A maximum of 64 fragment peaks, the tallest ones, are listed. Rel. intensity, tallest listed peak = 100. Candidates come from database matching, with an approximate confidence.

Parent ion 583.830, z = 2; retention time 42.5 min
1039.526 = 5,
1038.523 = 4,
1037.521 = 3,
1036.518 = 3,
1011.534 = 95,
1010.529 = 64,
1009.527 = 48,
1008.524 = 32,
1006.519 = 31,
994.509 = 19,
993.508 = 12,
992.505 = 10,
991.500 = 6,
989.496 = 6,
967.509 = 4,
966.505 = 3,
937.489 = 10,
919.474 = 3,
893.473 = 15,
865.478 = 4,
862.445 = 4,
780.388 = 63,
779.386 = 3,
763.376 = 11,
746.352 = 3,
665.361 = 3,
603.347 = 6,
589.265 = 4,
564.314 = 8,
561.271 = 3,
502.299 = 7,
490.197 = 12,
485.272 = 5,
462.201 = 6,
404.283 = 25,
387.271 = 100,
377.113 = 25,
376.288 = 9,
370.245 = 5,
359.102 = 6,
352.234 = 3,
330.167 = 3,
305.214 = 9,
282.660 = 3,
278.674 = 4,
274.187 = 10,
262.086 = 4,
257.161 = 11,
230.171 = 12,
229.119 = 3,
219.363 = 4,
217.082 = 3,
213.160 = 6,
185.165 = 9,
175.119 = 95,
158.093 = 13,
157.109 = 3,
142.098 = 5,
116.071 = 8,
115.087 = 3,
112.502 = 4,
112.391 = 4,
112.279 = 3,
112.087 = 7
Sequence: [+304.2071]-VC[+57.0215]TDLVR, probability 99%
PTMs: a TMTpro tag on the N-terminus and carbamidomethylation on C2; Molecular formula: C43[13C]7H88N12[15N]2O15S; Calculated mass: 1165.6450 Da; Share of listed intensity explained: 52%; Backbone bonds with an ion: 6 of 6; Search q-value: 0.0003; Order taken from the database: none
Fragment assignments:
1039.526 = 5 <none>,
1038.523 = 4 <none>,
1037.521 = 3 <none>,
1036.518 = 3 <none>,
1011.534 = 95 <none>,
1010.529 = 64 <none>,
1009.527 = 48 <none>,
1008.524 = 32 <none>,
1006.519 = 31 <none>,
994.509 = 19 <none>,
993.508 = 12 <none>,
992.505 = 10 <none>,
991.500 = 6 <none>,
989.496 = 6 <none>,
967.509 = 4 <none>,
966.505 = 3 <none>,
937.489 = 10 <none>,
919.474 = 3 <none>,
893.473 = 15 <b5+>,
865.478 = 4 <a5+>,
862.445 = 4 <none>,
780.388 = 63 <b4+>,
779.386 = 3 <none>,
763.376 = 11 <y6+>,
746.352 = 3 <y6-NH3+>,
665.361 = 3 <b3+>,
603.347 = 6 <y5+>,
589.265 = 4 <none>,
564.314 = 8 <b2+>,
561.271 = 3 <none>,
502.299 = 7 <y4+>,
490.197 = 12 <internal C[+57.0215]TDL>,
485.272 = 5 <y4-NH3+>,
462.201 = 6 <none>,
404.283 = 25 <b1+>,
387.271 = 100 <y3+>,
377.113 = 25 <internal C[+57.0215]TD>,
376.288 = 9 <a1+>,
370.245 = 5 <y3-NH3+>,
359.102 = 6 <internal C[+57.0215]TD-H2O>,
352.234 = 3 <none>,
330.167 = 3 <internal TDL>,
305.214 = 9 <intact tag>,
282.660 = 3 <none>,
278.674 = 4 <none>,
274.187 = 10 <y2+>,
262.086 = 4 <internal C[+57.0215]T>,
257.161 = 11 <y2-NH3+>,
230.171 = 12 <none>,
229.119 = 3 <internal DL>,
219.363 = 4 <none>,
217.082 = 3 <internal TD>,
213.160 = 6 <internal LV>,
185.165 = 9 <internal LV-CO>,
175.119 = 95 <y1+>,
158.093 = 13 <y1-NH3+>,
157.109 = 3 <y1-H2O+>,
142.098 = 5 <none>,
116.071 = 8 <none>,
115.087 = 3 <none>,
112.502 = 4 <none>,
112.391 = 4 <none>,
112.279 = 3 <none>,
112.087 = 7 <Imm-R-NH3>

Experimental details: Sample from Arabidopsis thaliana. Sample details: material: seedlings; medium: MS solid medium. Digest: trypsin. Fragmentation was carried out by HCD, with Q Exactive HF as the instrument.